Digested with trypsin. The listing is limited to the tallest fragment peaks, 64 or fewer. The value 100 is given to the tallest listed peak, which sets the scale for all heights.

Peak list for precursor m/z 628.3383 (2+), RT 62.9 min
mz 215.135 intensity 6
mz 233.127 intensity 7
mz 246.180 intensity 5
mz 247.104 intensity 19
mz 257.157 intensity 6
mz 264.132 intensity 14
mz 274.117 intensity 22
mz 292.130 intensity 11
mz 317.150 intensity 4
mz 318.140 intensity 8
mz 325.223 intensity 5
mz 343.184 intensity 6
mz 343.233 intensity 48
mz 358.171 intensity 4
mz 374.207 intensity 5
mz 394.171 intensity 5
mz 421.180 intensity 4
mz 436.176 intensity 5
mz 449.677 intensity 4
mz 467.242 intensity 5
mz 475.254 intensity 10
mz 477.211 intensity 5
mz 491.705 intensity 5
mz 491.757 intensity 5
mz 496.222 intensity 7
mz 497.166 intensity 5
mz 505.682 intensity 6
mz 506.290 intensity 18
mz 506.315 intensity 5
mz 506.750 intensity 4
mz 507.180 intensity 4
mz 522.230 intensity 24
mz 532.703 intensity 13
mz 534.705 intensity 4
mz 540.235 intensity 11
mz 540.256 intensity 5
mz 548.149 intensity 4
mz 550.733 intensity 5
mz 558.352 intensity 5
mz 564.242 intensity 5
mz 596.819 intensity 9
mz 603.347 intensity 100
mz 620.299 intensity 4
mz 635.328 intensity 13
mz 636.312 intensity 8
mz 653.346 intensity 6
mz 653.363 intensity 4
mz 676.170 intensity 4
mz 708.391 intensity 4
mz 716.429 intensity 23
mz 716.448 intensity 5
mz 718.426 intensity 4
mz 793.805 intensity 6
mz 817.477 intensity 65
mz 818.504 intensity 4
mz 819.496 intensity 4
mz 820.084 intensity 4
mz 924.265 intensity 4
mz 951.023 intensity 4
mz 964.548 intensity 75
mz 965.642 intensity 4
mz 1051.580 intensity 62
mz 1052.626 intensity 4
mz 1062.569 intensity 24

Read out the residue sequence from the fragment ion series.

Precursor: m/z 628.3383; charge: 2+; neutral mass: 1254.662 Da.

Take water plus a proton (19.018) as the start and read the y series from the C-terminus:
y2 246.180: +227.162 = possibly K + V
y3 343.233: +97.053 = P
y4 506.290: +163.057 = Y
y5 603.347: +97.057 = P
y6 716.429: +113.082 = L/I
y7 817.477: +101.048 = T
y8 964.548: +147.071 = F
y9 1051.580: +87.032 = S
From the last y ion up to MH+: 204.09 = F with the terminal +57.02

b ladder, read from the N-terminal end, beginning with a proton (1.007):
b2 292.130: +291.123 = possibly Q + Y
b4 540.235: +248.105 = possibly F + T

The steps fix [+57.0215]-FSFTLPYP{227.162}, where a mass stands for residues that they leave open. Leu and Ile weigh the same, so both are written L.

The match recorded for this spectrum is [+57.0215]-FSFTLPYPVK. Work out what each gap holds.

The gap of 227.162 is VK, calculated 227.163.
The whole peptide comes to 1254.665 Da, against 1254.662 measured.

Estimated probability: 90%
Fragment annotation: y2 = 246.180 | a2 = 264.132 | b2-H2O = 274.117 | b2 = 292.130 | y3-H2O = 325.223 | y3 = 343.233 | internal LPY = 374.207 | b3-H2O = 421.180 | internal TLPY = 475.254 | y4 = 506.290 | b4-H2O = 522.230 | b4 = 540.235 | y5 = 603.347 | y6 = 716.429 | y7 = 817.477 | y8 = 964.548 | y9 = 1051.580